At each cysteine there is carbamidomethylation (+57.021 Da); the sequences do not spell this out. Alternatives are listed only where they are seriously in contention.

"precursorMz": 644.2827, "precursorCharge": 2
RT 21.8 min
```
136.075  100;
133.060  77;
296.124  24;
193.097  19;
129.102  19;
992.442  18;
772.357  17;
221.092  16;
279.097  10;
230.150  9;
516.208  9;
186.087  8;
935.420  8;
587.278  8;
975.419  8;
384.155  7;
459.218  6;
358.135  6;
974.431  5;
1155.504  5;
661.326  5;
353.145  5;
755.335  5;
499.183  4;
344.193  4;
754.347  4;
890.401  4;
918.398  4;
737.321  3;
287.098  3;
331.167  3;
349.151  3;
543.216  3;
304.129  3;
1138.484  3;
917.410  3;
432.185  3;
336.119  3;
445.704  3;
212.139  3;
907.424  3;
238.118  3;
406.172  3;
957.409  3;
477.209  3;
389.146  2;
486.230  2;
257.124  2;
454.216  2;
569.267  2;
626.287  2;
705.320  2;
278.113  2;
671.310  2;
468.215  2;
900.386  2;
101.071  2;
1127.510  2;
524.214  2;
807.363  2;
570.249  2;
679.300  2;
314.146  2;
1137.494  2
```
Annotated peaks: 101.071 is imm(Q), 133.060 is y1, 136.075 is imm(Y), 186.087 is int. GQ, 193.097 is int. YG-CO, 212.139 is b2-H2O, 221.092 is int. YG, 230.150 is b2, 257.124 is int. AGQ, 278.113 is y2-H2O, 279.097 is y2-NH3, 287.098 is int. NDG, 296.124 is y2, 314.146 is int. GAGQ, 336.119 is y3-NH3, 344.193 is b3, 349.151 is int. GQY, 353.145 is y3, 358.135 is int. NDGA, 384.155 is int. YGY, 406.172 is int. GQYG, 459.218 is b4, 468.215 is b9++, 499.183 is y4-NH3, 516.208 is y4, 569.267 is b6-H2O, 570.249 is b6-NH3, 587.278 is b6, 626.287 is b7-H2O, 754.347 is b8-H2O, 755.335 is b8-NH3, 772.357 is b8, 907.424 is a9, 917.410 is b9-H2O, 918.398 is b9-NH3, 935.420 is b9, 974.431 is b10-H2O, 975.419 is b10-NH3, 992.442 is b10, 1127.510 is a11, 1137.494 is b11-H2O, 1138.484 is b11-NH3, 1155.504 is b11
Call: TKNDGAGQYGYN
P(correct): 95%
PTMs: none
Calculated mass: 1286.5527 Da
Share of listed intensity explained: 85%
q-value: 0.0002

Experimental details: Derived from Prevotella intermedia ATCC 25611 = DSM 20706. The sample: strain: ATCC 25611; medium: brain-heart infusion and tryptic soy broth with hemin, vitamin K and cysteine; time: 24 h growth. Proteolytic enzyme: trypsin. These spectra were measured on Orbitrap Fusion Lumos.